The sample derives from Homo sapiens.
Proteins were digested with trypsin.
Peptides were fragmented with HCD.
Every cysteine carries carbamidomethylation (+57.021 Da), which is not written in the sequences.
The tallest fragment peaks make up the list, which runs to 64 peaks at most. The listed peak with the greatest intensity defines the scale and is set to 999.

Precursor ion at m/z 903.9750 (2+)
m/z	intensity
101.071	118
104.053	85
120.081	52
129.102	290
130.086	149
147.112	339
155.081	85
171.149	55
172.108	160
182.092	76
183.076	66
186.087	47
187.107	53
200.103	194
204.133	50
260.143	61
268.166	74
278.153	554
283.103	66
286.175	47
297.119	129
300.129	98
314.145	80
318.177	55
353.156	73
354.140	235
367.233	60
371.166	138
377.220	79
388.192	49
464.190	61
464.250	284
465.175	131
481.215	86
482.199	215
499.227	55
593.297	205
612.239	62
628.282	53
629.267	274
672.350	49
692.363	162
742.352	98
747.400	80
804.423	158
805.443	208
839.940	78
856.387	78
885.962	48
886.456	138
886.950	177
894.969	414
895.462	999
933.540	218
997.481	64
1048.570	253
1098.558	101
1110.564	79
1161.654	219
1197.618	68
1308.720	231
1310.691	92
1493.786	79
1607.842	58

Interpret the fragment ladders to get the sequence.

The 2+ precursor ion, m/z 903.9750, has neutral mass 1805.935 Da.

Series: y; read from: C-terminus; start: water plus a proton (19.018):
y1 147.112: +128.094 = K
y2 278.153: +131.041 = M
y3 377.220: +99.067 = V
y4 464.250: +87.030 = S
y5 593.297: +129.047 = E
y6 692.363: +99.066 = V
y7 805.443: +113.080 = L/I
y8 933.540: +128.097 = K
y9 1048.570: +115.030 = D
y10 1161.654: +113.084 = L/I
y11 1308.720: +147.066 = F
y13 1493.786: +185.066 = perhaps A + N, or G + Q (order unknown)
y14 1607.842: +114.056 = N
Final y -> MH+: 199.10 = perhaps A + Q (order unknown)

The b ions, taken from the N-terminus, build up from a proton (1.007):
b2 200.103: +199.096 = perhaps A + Q (order unknown)
b3 314.145: +114.042 = N
b4 371.166: +57.021 = G
b5 499.227: +128.061 = Q

The steps fix [gap 199.096]NGQFLDKLVESVMK, where a mass stands for residues that they leave open. Leu and Ile weigh the same, so both are written L.

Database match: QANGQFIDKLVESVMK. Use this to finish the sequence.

199.096: QA, 199.096 by calculation
Total: 1805.935 Da calculated, 1805.935 Da from the precursor.

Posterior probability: 99%
Annotation:
101.071	a1
104.053	immonium M
120.081	immonium F
129.102	y1-H2O
130.086	y1-NH3
147.112	y1
172.108	a2
182.092	b2-H2O
183.076	b2-NH3
186.087	int AN
187.107	int SV
200.103	b2
260.143	y2-H2O
278.153	y2
297.119	b3-NH3
300.129	int NGQ
314.145	b3
353.156	b4-H2O
354.140	b4-NH3
371.166	b4
377.220	y3
464.250	y4
481.215	b5-H2O
482.199	b5-NH3
499.227	b5
593.297	y5
628.282	b6-H2O
629.267	b6-NH3
672.350	b12++
692.363	y6
742.352	b7-NH3
747.400	y13++
804.423	y14++
805.443	y7
839.940	y15++
856.387	b8-H2O
894.969	parent-H2O++
895.462	parent-NH3++
933.540	y8
1048.570	y9
1098.558	b10-NH3
1161.654	y10
1197.618	b11-NH3
1308.720	y11
1493.786	y13
1607.842	y14